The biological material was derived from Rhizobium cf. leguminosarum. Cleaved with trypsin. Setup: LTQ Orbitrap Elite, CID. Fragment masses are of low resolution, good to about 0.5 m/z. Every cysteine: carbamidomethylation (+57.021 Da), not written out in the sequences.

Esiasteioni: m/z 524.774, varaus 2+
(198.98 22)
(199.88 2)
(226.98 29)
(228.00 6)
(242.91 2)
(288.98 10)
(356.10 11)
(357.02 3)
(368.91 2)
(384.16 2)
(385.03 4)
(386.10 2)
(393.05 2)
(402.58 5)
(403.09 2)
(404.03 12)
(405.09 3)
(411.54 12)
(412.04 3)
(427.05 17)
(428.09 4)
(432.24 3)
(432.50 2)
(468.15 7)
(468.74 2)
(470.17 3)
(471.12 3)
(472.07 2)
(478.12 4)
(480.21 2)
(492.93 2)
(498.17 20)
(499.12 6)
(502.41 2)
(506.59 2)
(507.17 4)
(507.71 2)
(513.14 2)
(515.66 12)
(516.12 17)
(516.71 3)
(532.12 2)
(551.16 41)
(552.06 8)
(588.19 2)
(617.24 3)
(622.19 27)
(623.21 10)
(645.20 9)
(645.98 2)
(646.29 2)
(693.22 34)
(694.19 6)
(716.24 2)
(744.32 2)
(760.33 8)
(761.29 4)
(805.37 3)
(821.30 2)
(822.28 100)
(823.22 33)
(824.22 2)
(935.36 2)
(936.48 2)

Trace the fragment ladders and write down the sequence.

The precursor's neutral mass is 1047.533 Da, given m/z 524.774 and charge 2+.

y-ion ladder, read starting at the C-terminus, from H2O plus a proton (19.018):
y2 288.98: +269.96 = maybe N + R; order not shown
y3 404.03: +115.05 = D
y4 551.16: +147.13 = F
y5 622.19: +71.03 = A
y6 693.22: +71.03 = A
y7 822.28: +129.06 = E
Step from the final y ion to the whole peptide (MH+): 226.26 = maybe E + P, or L/I + L/I; order not shown

Beginning at a proton (1.007), read the b ions from the N-terminus:
b2 226.98: +225.97 = maybe E + P, or L/I + L/I; order not shown
b3 356.10: +129.12 = E
b4 427.05: +70.95 = A
b5 498.17: +71.12 = A
b6 645.20: +147.03 = F
b7 760.33: +115.13 = D
Last b ion to MH+ minus water: 270.20 = maybe N + R; order not shown

These steps get as far as [225.97 Da]EAAFD[269.96 Da], leaving the gaps open.

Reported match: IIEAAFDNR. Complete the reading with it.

Gap 225.97 -> II (226.168)
Gap 269.96 -> NR (270.144)
Total: 1047.535 Da calculated, 1047.533 Da from the precursor.

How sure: 0.99
Peak assignments: y2+ +NR (288.98) | y3+ +D (404.03) | y4+ +F (551.16) | y5+ +A (622.19) | y6+ +A (693.22) | y7+ +E (822.28) | y7++ (411.54) | y8++ +I (468.15) | b2+ +II (226.98) | b3+ +E (356.10) | b4+ +A (427.05) | b5+ +A (498.17) | b6+ +F (645.20) | b7+ +D (760.33) | a2+ (198.98) | a5+ (470.17) | a6+ (617.24) | prec-H2O++ (515.66) | b3+ M+1 (357.02) | y3+ M+1 (405.09) | b4+ M+1 (428.09) | b5+ M+1 (499.12) | y4+ M+1 (552.06) | y5+ M+1 (623.21) | y6+ M+1 (694.19) | b7+ M+1 (761.29) | y7+ M+1 (823.22)